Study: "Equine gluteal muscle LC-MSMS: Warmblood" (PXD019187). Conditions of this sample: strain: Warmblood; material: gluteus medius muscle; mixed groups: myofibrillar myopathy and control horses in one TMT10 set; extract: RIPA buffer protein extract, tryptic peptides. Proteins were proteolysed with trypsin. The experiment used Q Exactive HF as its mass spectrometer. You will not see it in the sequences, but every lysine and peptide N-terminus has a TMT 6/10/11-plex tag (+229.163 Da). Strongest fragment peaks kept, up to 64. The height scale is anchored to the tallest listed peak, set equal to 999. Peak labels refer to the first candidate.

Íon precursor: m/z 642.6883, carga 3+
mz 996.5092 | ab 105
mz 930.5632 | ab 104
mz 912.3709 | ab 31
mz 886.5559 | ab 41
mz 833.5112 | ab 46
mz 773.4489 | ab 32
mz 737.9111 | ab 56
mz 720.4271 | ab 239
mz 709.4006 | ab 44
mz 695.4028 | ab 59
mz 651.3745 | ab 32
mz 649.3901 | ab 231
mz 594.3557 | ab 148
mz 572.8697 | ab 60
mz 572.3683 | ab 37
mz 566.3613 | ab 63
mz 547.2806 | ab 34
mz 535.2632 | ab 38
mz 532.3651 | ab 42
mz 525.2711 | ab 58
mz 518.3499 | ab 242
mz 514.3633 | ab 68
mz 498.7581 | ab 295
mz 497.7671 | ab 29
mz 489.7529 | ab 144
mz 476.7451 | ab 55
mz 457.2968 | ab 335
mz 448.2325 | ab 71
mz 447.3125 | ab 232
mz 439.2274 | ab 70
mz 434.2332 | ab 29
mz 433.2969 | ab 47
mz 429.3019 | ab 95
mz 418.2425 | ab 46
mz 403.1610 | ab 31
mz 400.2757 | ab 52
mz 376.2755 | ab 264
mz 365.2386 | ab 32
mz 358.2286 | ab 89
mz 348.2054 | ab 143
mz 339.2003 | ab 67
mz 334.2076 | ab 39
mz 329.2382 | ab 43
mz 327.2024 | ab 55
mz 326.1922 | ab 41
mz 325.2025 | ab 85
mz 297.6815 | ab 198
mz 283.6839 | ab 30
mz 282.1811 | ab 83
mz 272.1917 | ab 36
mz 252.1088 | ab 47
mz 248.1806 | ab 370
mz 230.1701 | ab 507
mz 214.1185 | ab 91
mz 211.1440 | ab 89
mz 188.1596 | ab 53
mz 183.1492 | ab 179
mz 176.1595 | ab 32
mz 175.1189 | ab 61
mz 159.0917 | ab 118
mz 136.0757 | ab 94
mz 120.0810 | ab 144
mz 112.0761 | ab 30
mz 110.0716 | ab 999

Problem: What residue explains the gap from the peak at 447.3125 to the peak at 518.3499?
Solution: A difference of 71.0374 is observed; it matches alanine (A), residue mass 71.0371.

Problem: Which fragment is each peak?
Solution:
- H immonium, 110.0716
- W immonium, 159.0917
- int(PL-CO), 183.1492
- int(PL), 211.1440
- intact tag, 230.1701
- int(PLA), 282.1811
- b4^2+, 297.6815
- y4^2+, 325.2025
- b5-H2O^2+, 339.2003
- b5^2+, 348.2054
- b2, 358.2286
- y1, 376.2755
- int(TWD), 403.1610
- a3, 429.3019
- y2, 447.3125
- b3, 457.2968
- b7-H2O^2+, 489.7529
- b7^2+, 498.7581
- y3, 518.3499
- b8^2+, 547.2806
- a4, 566.3613
- b4, 594.3557
- y4, 649.3901
- b5, 695.4028
- y5, 720.4271
- y6, 833.5112
- y7, 930.5632
- b7, 996.5092

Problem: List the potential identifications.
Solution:
  AGVHTWDPLAMAAK - very strong

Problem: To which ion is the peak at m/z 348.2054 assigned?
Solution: Peak at m/z 348.2054, assigned b5^2+: the first 5 residues (AGVHT), charge 2+.

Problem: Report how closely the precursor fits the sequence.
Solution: The m/z should be 642.6939 in theory, so the error is -8.7 ppm.

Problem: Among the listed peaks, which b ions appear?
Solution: b2, b3, b4, b5, b7 and b8.